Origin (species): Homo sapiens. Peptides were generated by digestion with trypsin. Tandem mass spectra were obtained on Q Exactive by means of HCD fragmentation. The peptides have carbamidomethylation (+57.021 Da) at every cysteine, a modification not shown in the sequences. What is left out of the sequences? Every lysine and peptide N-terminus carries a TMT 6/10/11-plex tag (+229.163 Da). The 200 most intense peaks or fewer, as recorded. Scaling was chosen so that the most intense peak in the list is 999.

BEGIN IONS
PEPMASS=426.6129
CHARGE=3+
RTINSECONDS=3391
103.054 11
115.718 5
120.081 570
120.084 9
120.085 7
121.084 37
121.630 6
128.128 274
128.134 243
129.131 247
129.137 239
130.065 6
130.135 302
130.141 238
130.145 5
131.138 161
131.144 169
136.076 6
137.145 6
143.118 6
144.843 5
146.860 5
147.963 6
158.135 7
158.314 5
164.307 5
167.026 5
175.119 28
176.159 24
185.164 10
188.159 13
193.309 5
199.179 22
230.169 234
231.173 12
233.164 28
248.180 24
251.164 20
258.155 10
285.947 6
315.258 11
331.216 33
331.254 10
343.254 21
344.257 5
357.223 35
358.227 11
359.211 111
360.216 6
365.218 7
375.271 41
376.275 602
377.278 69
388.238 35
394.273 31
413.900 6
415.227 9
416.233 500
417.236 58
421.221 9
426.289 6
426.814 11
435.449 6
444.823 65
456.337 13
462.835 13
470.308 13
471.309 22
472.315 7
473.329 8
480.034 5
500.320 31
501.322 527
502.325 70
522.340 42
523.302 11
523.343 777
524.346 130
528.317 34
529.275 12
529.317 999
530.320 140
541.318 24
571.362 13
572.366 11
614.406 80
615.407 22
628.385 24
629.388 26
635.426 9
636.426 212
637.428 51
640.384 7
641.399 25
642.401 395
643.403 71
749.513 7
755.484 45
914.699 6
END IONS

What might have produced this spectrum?
EGIILFK (confidence 95%)

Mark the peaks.
b3+ 529.317
y2+ 523.343
y1+ 376.275
imm(F) 120.081
a3+ 501.322
b2+ 416.233
b4+ 642.401
reporter 130.135
reporter 128.128
reporter 129.131
reporter 128.134
reporter 129.137
reporter 130.141
cleaved tag 230.169
y3+ 636.426
reporter 131.144
reporter 131.138
b3+ isotope 530.320
y2+ isotope 524.346
b1+ 359.211
a4+ 614.406
b4+ isotope 643.403
a3+ isotope 502.325
y1+ isotope 377.278
b2+ isotope 417.236
y3+ isotope 637.428
b5+ 755.484
imm(F) isotope 121.084
a2+ 388.238
a1+ 331.216
a4+ isotope 615.407
cleaved tag isotope 231.173
y4+ 749.513
b1+ isotope 360.216
reporter 130.145

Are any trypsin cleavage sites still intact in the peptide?
Missed sites: 0.

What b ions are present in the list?
b1, b2, b3, b4 and b5.